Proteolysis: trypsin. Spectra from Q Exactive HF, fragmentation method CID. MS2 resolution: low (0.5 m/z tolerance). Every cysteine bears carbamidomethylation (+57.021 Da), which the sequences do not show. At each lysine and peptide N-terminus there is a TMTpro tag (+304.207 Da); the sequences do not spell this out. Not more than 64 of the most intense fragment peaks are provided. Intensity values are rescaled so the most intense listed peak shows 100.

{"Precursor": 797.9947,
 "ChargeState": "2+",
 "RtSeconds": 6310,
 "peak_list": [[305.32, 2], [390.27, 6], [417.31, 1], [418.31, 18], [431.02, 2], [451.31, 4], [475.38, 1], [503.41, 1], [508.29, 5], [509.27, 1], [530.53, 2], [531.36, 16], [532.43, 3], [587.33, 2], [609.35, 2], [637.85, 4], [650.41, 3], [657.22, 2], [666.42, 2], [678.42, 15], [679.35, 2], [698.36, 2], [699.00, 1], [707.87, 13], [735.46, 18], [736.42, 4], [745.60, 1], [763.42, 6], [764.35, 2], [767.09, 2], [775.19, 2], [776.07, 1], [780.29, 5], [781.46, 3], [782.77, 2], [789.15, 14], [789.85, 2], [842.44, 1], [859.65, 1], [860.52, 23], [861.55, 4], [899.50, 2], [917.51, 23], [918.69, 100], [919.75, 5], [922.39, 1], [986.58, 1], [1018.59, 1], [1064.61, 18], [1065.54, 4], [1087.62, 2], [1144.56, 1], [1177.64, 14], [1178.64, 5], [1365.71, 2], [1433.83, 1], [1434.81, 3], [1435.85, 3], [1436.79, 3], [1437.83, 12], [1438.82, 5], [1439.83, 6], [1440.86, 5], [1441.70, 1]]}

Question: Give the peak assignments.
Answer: y1 451.31, y2 508.29, y4 735.46, y8 1177.64, b1 418.31, b3 650.41, b4 763.42, b5 860.52, b7 1087.62, a1 390.27, precursor-18(2+) 789.15, y2 iso1 509.27, y4 iso1 736.42, b4 iso1 764.35, b5 iso1 861.55, y8 iso1 1178.64

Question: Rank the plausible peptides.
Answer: LTMLPQVGK (fairly high, 95%)

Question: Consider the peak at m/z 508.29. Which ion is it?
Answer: The peak at m/z 508.29 is assigned to y2, which represents the last 2 residues (GK), charge 1+.

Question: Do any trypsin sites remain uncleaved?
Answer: No site was missed.

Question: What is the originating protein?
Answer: Microtubule cross-linking factor 2 (MTCL2, O94964), residues 1587 to 1595.